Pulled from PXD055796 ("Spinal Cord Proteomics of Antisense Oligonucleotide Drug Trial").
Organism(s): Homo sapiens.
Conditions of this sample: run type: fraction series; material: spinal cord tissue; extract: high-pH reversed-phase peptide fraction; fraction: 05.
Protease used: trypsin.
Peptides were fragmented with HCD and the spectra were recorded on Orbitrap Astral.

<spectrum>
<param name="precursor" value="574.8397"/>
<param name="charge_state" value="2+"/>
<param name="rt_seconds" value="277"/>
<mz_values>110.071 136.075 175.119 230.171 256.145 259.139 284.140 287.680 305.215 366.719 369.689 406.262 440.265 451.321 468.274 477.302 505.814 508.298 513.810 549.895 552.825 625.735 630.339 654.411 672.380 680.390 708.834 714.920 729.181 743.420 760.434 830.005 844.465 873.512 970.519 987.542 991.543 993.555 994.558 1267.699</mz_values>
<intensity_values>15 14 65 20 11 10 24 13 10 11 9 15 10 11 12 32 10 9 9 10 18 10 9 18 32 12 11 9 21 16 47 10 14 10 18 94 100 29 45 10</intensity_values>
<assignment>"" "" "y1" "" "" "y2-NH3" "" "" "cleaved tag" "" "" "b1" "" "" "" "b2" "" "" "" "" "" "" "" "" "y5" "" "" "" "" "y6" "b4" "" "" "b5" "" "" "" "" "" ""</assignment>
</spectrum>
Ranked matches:
  [TMTpro]-TAPWITR [more likely than not, 75%]
Measured neutral mass: 1147.665 Da